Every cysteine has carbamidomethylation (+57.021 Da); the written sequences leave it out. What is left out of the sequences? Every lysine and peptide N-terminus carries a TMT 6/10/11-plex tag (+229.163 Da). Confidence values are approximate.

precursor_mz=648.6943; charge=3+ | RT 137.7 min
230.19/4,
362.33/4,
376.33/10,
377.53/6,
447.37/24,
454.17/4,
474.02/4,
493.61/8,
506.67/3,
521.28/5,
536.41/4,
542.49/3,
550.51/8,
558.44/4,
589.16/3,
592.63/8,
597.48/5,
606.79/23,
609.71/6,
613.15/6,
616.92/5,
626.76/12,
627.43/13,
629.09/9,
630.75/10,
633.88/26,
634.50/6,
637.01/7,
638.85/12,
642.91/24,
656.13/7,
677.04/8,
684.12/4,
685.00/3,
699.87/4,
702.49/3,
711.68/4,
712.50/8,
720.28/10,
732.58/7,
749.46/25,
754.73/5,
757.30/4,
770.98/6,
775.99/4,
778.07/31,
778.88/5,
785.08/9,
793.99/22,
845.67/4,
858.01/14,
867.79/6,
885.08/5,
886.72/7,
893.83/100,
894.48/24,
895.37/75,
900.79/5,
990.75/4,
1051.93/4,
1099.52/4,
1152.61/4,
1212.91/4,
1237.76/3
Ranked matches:
1. CMALSTAILVGEAK plus a sodium ion in place of a proton (+21.982 Da), site not determined | highly likely
Protein: Methylmalonate-semialdehyde/malonate-semialdehyde dehydrogenase [acylating], mitochondrial (Aldh6a1, Q9EQ20) | Organism: Mus musculus
Peak assignments: 893.83: b6; 778.07: y13 2+; 749.46: b12 2+; 642.91: precursor-H2O 3+; 447.37: y2; 376.33: y1; 785.08: b13 2+; 677.04: y11 2+; 712.50: y12 2+; 592.63: b3; 867.79: y6; 521.28: b2; 754.73: y5; 362.33: a1; 1051.93: y8

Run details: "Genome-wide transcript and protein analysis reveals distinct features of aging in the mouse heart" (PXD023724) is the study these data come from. organism=Mus musculus. Sample details: strain: Diversity Outbred; material: heart; mixed in run: 10 mice of ages 6, 12 and 18 months, both sexes. enzyme=trypsin. Mass spectrometer Orbitrap Fusion, fragmentation CID. Expect fragment mass errors of up to 0.5 m/z.